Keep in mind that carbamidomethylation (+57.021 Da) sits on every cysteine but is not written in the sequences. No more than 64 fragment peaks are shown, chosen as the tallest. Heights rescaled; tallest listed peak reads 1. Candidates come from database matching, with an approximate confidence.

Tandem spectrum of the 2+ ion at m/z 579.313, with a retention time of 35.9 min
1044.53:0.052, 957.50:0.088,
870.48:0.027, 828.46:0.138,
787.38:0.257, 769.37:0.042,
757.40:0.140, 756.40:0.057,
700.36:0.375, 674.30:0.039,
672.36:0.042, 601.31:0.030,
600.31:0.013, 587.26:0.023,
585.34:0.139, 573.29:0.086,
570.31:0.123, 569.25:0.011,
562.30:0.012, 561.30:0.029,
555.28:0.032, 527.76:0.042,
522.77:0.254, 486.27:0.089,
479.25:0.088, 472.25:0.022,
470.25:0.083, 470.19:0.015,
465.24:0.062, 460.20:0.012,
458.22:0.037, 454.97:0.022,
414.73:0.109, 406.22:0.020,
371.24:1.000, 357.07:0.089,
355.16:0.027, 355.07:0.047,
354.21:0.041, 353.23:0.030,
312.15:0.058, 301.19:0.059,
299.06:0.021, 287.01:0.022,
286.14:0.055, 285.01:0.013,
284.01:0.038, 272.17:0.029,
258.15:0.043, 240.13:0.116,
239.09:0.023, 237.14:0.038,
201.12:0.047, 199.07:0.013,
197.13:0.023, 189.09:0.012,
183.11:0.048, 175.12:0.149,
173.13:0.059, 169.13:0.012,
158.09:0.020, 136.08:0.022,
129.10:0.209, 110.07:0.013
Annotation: y(1)-17 = 158.09 | PV-28 internal = 169.13 | a(2) = 173.13 | y(1) = 175.12 | b(2)-18 = 183.11 | PV internal = 197.13 | b(2) = 201.12 | EK-18 internal = 240.13 | EK internal = 258.15 | b(3)-18 = 312.15 | y(3)-17 = 354.21 | y(3) = 371.24 | y(7)-17^2 = 406.22 | y(7)^2 = 414.73 | KDVD internal = 458.22 | SEKD internal = 460.20 | y(8)-18^2 = 470.25 | y(8)^2 = 479.25 | y(4) = 486.27 | y(9)^2 = 522.77 | b(5)-18 = 555.28 | parent-18^2 = 570.31 | b(5) = 573.29 | y(5) = 585.34 | b(6) = 672.36 | y(6) = 700.36 | b(7)-18 = 769.37 | b(7) = 787.38 | y(7) = 828.46 | y(8) = 957.50 | y(9) = 1044.53
Proposed sequence: LSEKDVDPVR
Certainty: 99%
Could also be: none in contention
Share of listed intensity explained: 74%
Bond coverage: 8 of 9
From protein: DNA-directed RNA polymerase II subunit RPB1 (POLR2A, P24928)
Species: Homo sapiens
Order not shown by the fragments: P8-V9

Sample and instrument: Sample species: Homo sapiens. Frag. method: HCD.